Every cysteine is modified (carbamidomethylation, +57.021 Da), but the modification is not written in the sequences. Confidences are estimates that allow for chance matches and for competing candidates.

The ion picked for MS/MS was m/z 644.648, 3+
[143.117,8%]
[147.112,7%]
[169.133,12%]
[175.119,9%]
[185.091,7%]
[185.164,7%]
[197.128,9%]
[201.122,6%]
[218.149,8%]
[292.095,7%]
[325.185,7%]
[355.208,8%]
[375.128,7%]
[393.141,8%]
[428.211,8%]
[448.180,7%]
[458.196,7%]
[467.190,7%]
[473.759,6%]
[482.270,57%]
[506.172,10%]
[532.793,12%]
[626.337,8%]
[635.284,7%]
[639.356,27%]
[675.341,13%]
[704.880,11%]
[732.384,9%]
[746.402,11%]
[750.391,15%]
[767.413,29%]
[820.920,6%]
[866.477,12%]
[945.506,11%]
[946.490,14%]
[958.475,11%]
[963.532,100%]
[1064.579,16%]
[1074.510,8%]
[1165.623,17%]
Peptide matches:
#1 GSM[+15.9949]TMGSVTTPVQGNLHAK, very strong, 99%
Chemical formula: C79H134N24O28S2
Calculated monoisotopic mass: 1930.9241 Da
Backbone bonds with an ion: 12 of 18
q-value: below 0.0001
Fragment assignments:
147.112 → y1
218.149 → y2
355.208 → y3
639.356 → y6
767.413 → y7
866.477 → y8
963.532 → y9
482.270 → y9^2+
1064.579 → y10
532.793 → y10^2+
1165.623 → y11
704.880 → y14^2+
820.920 → y16^2+
292.095 → b3
393.141 → b4
201.122 → y2-NH3
750.391 → y7-NH3
473.759 → y9-NH3^2+
375.128 → b4-H2O
506.172 → b5-H2O
169.133 → int. PV-CO
197.128 → int. PV
325.185 → int. PVQ

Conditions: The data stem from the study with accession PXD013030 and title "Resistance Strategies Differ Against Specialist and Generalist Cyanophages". Experimental condition: organism: Synechococcus; treatment: cyanophage infection. Digestion protease: trypsin. MS instrument: Q Exactive | fragmentation: HCD.